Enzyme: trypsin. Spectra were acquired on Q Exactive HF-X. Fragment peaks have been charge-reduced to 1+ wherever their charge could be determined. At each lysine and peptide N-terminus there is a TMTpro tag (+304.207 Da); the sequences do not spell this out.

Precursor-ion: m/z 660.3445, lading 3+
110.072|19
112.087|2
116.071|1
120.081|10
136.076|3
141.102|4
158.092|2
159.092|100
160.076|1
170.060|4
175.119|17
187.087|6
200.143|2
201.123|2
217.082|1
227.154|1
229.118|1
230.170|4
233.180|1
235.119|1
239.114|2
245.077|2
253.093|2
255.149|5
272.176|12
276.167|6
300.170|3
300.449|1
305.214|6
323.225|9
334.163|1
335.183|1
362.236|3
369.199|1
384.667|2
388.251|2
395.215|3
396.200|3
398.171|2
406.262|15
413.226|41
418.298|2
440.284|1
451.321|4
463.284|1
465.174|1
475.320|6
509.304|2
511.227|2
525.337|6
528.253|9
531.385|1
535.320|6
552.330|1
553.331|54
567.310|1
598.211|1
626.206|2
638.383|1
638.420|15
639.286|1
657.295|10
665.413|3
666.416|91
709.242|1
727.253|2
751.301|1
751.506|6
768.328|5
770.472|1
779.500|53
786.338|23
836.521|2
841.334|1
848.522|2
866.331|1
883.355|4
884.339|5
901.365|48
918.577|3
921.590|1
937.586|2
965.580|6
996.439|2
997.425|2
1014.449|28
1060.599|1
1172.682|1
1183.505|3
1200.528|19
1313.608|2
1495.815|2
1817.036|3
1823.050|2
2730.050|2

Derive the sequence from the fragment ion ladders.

A neutral mass of 1978.012 Da follows from the precursor at m/z 660.3445 with charge 3+.

y ladder (C-terminus first), start = water + proton (19.018):
y1 175.119: +156.101 = R
y2 276.167: +101.048 = T
y3 413.226: +137.059 = H
y4 528.253: +115.027 = D
y5 657.295: +129.042 = E
y6 786.338: +129.043 = E
y7 901.365: +115.027 = maybe D
y8 1014.449: +113.084 = L/I
y9 1200.528: +186.079 = W
y10 1313.608: +113.080 = L/I
What remains between the final y ion and the whole peptide (MH+)? 665.41 = a gap (residues unknown)

b ions, from the N-terminus, starting at a proton (1.007):
b1 406.262: +405.255 = T with the terminal +304.21
b2 553.331: +147.069 = F
b3 666.416: +113.085 = L/I
b4 779.500: +113.084 = L/I
b5 965.580: +186.080 = W

These steps get as far as TFLLWL[115.027 Da]EEDHTR, leaving the gaps open. I and L are not distinguished.

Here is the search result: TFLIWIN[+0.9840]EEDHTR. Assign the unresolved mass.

Gap 115.027 -> N[+0.9840] (115.027)
Calculated mass 1978.012 Da; observed 1978.012 Da.

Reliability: 99%
Peak annotations:
- 110.072: Imm-H
- 112.087: Imm-R-17
- 120.081: Imm-F
- 158.092: y1-17
- 159.092: Imm-W
- 175.119: y1
- 201.123: int(IN[+0.9840]-28)
- 217.082: int(N[+0.9840]E-28)
- 229.118: int(IN[+0.9840])
- 239.114: int(HT)
- 245.077: int(N[+0.9840]E)
- 253.093: int(DH)
- 272.176: int(IW-28)
- 276.167: y2
- 300.170: int(IW)
- 305.214: intact tag
- 384.667: y6-18^2
- 395.215: y3-18
- 396.200: y3-17
- 406.262: b1
- 413.226: y3
- 511.227: y4-17
- 525.337: a2
- 528.253: y4
- 535.320: b2-18
- 553.331: b2
- 638.420: a3
- 639.286: y5-18
- 657.295: y5
- 666.416: b3
- 751.506: a4
- 768.328: y6-18
- 779.500: b4
- 786.338: y6
- 883.355: y7-18
- 884.339: y7-17
- 901.365: y7
- 937.586: a5
- 965.580: b5
- 996.439: y8-18
- 997.425: y8-17
- 1014.449: y8
- 1183.505: y9-17
- 1200.528: y9
- 1313.608: y10